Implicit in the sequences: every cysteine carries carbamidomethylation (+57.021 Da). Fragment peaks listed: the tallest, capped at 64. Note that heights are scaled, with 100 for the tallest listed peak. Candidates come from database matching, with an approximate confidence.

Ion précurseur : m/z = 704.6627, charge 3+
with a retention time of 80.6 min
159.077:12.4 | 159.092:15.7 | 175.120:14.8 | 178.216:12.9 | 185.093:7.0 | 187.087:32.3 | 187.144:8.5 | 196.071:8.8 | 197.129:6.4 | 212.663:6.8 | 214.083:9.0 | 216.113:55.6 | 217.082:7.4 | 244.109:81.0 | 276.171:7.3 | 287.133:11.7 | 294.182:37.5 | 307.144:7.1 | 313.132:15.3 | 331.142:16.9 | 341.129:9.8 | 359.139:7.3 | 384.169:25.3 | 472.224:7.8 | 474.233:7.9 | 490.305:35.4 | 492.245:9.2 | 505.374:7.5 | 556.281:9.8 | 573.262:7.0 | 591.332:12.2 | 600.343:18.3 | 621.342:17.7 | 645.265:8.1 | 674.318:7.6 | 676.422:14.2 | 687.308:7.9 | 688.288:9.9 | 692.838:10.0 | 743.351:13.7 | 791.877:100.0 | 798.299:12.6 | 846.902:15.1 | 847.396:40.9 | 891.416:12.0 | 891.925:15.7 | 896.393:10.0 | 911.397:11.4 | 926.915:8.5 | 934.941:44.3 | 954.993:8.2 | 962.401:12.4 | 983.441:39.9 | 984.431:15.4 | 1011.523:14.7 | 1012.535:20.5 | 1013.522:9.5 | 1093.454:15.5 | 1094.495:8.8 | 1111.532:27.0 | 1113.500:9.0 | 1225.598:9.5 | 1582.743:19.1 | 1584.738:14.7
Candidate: GWSAQPTCIKSCDMPVFK, 0.99
Formula: C92H142N24O27S3 | Theoretical neutral mass: 2110.9638 Da | Peptide ends: one end was not made by the enzyme | Stretches of unproven order: G1-W2, A4-Q5, C8-I9, C12-D13, F17-K18
Fragment assignments: 791.877: y13²⁺, 244.109: b2, 216.113: a2, 934.941: y16²⁺, 847.396: y14-NH3²⁺, 983.441: y8, 294.182: y2, 490.305: y4, 1111.532: y9, 384.169: b4-H2O, 1582.743: y13, 621.342: y5, 331.142: b3, 891.925: y15²⁺ 13C, 159.092: W immonium, 984.431: b9-NH3, 313.132: b3-H2O, 846.902: y14-H2O²⁺, 743.351: y12²⁺, 159.077: int. SA, 891.416: y15²⁺, 287.133: int. SAQ, 692.838: y11²⁺, 896.393: y7, 341.129: int. PTC-H2O, 556.281: b10-H2O²⁺, 1094.495: y9-NH3, 472.224: int. PTCI, 359.139: int. PTC, 276.171: y2-H2O, 197.129: y3²⁺

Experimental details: The biological source of the sample is Macaca mulatta. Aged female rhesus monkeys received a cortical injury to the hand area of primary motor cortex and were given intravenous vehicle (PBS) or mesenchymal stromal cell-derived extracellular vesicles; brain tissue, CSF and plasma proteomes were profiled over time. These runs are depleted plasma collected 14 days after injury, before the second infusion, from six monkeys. The sample was digested using trypsin. Peptides were fragmented with HCD and the spectra were recorded on Orbitrap Fusion Lumos.